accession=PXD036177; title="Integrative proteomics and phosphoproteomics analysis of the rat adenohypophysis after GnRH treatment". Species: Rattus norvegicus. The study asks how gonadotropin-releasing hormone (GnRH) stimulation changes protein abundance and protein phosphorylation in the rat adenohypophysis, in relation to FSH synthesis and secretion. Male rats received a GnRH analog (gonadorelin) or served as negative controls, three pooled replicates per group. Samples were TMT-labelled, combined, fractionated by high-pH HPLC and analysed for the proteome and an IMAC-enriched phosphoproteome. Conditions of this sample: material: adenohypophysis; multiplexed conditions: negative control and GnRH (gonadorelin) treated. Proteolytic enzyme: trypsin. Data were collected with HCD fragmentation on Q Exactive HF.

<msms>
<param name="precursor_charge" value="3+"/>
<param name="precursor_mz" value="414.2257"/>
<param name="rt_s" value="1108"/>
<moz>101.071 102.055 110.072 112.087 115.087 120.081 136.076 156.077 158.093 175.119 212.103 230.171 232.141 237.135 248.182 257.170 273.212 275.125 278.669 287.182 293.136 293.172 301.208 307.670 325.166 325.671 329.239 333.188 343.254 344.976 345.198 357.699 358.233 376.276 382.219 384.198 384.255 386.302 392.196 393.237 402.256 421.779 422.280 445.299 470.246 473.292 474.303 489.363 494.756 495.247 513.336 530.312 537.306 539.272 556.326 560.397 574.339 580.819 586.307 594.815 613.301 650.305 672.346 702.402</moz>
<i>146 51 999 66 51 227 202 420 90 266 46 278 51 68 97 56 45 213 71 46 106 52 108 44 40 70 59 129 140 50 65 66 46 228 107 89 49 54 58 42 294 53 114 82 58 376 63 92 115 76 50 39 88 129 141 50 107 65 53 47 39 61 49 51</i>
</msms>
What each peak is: 156.077: y1 +H, 293.136: y2 +H, 539.272: y4 +FV, 301.208: b1 +[TMT6plex]-A, 402.256: b2 +T, 473.292: b3 +A, 574.339: b4 +T, 702.402: b5 +Q, 275.125: y2-18, 650.305: y5-17, 556.326: b4-18, 273.212: a1, 445.299: a3, 237.135: int. VH, 101.071: Q immonium, 110.072: H immonium, 120.081: F immonium, 230.171: intact tag
Match: [TMT6plex]-ATATQFVHH [99%]
Mods: a TMT 6/10/11-plex tag on the N-terminus; Error: -0.8 ppm; Explained intensity: 52%; Backbone bonds with an ion: 7 of 8; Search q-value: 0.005; Protein match: Ras GTPase-activating protein 1 (Rasa1, P50904); Precursor neutral mass: 1239.655 Da